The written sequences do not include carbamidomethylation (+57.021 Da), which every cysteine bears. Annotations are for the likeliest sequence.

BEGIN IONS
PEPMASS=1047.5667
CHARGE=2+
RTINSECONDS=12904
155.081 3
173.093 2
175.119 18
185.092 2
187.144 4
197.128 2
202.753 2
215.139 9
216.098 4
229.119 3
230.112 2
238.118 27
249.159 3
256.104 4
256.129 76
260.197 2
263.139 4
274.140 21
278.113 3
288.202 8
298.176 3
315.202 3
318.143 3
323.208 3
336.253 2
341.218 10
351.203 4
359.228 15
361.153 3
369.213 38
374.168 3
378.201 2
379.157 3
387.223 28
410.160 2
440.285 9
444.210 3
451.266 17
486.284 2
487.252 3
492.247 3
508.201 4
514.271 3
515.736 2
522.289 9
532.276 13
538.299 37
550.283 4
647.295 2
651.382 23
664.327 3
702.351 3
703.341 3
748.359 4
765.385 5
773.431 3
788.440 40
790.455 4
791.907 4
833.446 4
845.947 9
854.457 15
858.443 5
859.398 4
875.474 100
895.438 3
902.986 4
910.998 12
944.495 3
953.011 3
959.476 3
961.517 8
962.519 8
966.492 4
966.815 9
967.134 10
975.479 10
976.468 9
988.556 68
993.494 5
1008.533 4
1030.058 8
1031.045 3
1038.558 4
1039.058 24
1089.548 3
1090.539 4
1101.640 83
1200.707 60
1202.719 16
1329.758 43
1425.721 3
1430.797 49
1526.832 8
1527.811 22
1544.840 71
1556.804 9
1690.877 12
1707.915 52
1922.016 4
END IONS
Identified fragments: {"b2-18": 155.081, "b2": 173.093, "y1": 175.119, "TL-28 internal": 187.144, "TL-18 internal": 197.128, "TL internal": 215.139, "NT internal": 216.098, "EV internal": 229.119, "b3-18": 256.129, "b3": 274.140, "YN internal": 278.113, "y2": 288.202, "a4": 359.228, "b4-18": 369.213, "TLY internal": 378.201, "b4": 387.223, "NTEV internal": 444.210, "y3": 451.266, "TLYN internal": 492.247, "YNTE internal": 508.201, "a5": 522.289, "b5-18": 532.276, "y4": 538.299, "b5": 550.283, "y5": 651.382, "b6": 664.327, "y6": 788.440, "y14-17^2": 845.947, "y14^2": 854.457, "y7-17": 858.443, "y7": 875.474, "y15^2": 910.998, "y16-17^2": 953.011, "y16^2": 961.517, "b9-18": 975.479, "b9-17": 976.468, "y8": 988.556, "b9": 993.494, "p-18^2": 1038.558, "p-17^2": 1039.058, "b10-17": 1089.548, "y9": 1101.640, "y10": 1200.707, "y11": 1329.758, "y12": 1430.797, "y13-18": 1526.832, "y13-17": 1527.811, "y13": 1544.840, "y14-17": 1690.877, "y14": 1707.915}
Leading candidate: ATTLYNTEVLLSHLSYLR
ID confidence: 0.99
Formula: C95H152N24O29; Precursor error: +1.5 ppm; Cleavages seen: 16 of 17; Protein: Friend leukemia integration 1 transcription factor (FLI1, Q01543); Taxon: Homo sapiens; Measured neutral mass: 2093.119 Da; Order taken from the database: A1-T2

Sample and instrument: Species of origin: Homo sapiens. Conditions of this sample: material: peripheral blood mononuclear cell nuclear extract; treatment: none (nuclear proteome); extract: nuclear extract, FASP digest; method: label-free, SAX fractionation; fraction: SAX pH 4. The peptides come from proteins digested with trypsin. Precursors were fragmented using HCD.